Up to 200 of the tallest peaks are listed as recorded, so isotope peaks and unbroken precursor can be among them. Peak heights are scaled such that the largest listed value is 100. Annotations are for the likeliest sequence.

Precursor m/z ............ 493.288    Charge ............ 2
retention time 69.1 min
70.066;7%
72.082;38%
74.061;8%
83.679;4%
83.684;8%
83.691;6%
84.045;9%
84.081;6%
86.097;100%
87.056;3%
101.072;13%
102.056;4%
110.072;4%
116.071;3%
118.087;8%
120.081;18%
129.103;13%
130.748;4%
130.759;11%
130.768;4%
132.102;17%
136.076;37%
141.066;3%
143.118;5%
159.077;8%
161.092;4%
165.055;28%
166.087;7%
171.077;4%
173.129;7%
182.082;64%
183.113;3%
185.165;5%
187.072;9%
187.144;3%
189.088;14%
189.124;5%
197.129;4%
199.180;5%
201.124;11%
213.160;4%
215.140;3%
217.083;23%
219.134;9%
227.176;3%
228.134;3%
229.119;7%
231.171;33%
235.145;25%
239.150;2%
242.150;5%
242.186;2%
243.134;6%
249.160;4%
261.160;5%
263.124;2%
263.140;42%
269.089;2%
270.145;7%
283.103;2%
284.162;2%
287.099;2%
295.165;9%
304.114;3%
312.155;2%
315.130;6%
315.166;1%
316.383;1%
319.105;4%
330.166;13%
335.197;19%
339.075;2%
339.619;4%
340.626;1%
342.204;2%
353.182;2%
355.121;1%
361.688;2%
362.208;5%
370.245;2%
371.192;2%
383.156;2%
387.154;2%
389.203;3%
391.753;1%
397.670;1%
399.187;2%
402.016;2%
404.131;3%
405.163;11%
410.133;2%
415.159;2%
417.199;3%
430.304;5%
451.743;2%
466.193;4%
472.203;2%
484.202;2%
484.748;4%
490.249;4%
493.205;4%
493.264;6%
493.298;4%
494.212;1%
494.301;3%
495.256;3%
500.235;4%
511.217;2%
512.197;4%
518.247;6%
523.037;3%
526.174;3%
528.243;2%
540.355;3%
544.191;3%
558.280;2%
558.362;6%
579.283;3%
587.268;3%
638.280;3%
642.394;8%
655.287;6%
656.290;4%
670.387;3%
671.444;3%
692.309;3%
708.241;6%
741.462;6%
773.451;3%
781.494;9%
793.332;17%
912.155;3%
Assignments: 132.102 y1 +L, 189.124 y2 +G, 430.304 y4 +KL, 558.362 y5 +Q, 671.444 y6 +I, 187.072 b2 +GE, 315.130 b3 +Q, 159.077 a2, 84.045 immonium E-H2O, 84.081 immonium K-NH3, 86.097 immonium L/I, 101.072 immonium Q, 102.056 immonium E
Hits:
* GEQIQKLGL | 0.99
Modifications: none | Calculated monoisotopic mass: 984.5604 Da | Explained intensity: 19% | Bonds covered: 6 of 8 | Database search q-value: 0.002 | Protein's organism: Homo sapiens | Measured neutral mass: 984.561 Da

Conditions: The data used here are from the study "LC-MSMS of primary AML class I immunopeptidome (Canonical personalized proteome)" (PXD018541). Source organism: Homo sapiens. Conditions of this sample: material: xenograft tumor from NSG mouse; clinical group: acute myeloid leukemia; extract: MHC class I peptides. Enzyme: none (no digestion step). Recorded on Q Exactive HF.